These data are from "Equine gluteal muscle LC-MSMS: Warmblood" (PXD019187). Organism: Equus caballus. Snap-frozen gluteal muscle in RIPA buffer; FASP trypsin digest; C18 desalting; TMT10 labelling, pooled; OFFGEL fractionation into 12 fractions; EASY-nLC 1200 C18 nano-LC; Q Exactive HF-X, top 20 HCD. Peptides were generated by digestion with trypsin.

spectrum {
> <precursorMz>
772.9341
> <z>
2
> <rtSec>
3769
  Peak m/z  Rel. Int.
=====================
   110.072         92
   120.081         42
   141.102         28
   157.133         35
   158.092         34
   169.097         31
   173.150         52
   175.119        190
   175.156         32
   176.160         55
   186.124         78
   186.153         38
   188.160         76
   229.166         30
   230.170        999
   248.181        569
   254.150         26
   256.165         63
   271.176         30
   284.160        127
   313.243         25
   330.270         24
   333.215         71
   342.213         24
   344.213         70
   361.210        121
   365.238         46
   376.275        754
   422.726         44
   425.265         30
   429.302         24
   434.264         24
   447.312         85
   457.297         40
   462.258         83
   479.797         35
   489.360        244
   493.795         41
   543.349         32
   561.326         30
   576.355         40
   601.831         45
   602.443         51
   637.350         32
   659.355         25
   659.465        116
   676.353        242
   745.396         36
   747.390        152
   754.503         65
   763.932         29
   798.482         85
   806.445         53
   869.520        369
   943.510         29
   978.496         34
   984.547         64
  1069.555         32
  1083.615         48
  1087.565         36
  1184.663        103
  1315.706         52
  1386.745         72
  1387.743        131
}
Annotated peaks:
mz,ion
175.12,y1
798.48,y8
869.52,y9
984.55,y10
1083.62,y11
1184.66,y12
361.21,b1
462.26,b2
561.33,b3
676.35,b4
747.39,b5
943.51,b7
1087.57,b9
158.09,y1-NH3
271.18,y2-NH3
342.21,y3-NH3
1069.56,b9-H2O
333.22,a1
434.26,a2
763.93,prec-H2O(2+)
254.15,int(PVG)
230.17,cleaved tag
Candidates, best first:
- [+229.1629]-MTVDAPVGSVALR, probability 99%
Modified residues: a TMT 6/10/11-plex tag on the N-terminus
Molecular formula: C64[13C]4H118N17[15N]O20S
Monoisotopic mass: 1543.8595 Da
Precursor error: -3.8 ppm
Explained intensity: 44%
Bonds covered: 8 of 12
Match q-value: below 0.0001
Source protein: Regucalcin (RGN, A0A9L0TQU8)